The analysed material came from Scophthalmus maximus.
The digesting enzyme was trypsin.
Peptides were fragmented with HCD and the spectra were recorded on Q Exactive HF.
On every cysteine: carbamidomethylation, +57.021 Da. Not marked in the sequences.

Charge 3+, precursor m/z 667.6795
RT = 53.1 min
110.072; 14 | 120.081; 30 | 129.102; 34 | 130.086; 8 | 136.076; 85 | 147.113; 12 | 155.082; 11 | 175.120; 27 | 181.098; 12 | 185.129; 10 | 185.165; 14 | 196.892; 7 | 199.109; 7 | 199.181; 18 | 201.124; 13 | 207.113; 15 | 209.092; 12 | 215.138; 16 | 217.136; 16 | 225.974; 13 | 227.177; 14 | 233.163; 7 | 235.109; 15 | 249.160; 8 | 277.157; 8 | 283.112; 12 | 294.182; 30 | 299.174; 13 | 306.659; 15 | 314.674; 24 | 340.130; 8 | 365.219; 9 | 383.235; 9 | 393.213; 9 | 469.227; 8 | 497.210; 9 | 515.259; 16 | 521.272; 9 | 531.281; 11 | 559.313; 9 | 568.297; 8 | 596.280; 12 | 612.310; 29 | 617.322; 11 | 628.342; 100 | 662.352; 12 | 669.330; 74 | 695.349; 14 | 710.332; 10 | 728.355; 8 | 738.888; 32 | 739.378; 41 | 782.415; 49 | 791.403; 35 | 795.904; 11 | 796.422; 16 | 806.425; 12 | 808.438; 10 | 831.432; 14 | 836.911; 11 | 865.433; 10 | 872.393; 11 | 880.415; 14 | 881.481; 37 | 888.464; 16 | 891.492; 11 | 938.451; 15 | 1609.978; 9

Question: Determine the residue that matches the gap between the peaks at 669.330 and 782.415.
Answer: For a gap of 113.085, the match is leucine or isoleucine (L/I), with residue mass 113.084.

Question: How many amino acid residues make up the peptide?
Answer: Its length is 18 residues.

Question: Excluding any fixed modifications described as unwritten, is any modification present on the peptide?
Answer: No modifications to list.

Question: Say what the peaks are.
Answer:
175.120: y1
515.259: y4
612.310: y5
306.659: y5^2
669.330: y6
782.415: y7
881.481: y8
559.313: y10^2
738.888: y13^2
795.904: y14^2
831.432: y15^2
695.349: b13^2
209.092: b2-18
393.213: b4-18
199.109: a2
299.174: int LAN
365.219: int LGPP
596.280: int PFDHV
110.072: immonium H
120.081: immonium F

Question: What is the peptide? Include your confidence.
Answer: EPLANPFDHVVLGPPENR
Est. probability: 99%

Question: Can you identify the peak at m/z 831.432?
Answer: m/z 831.432 is identified as y15^2, representing the last 15 residues (ANPFDHVVLGPPENR), charge 2+.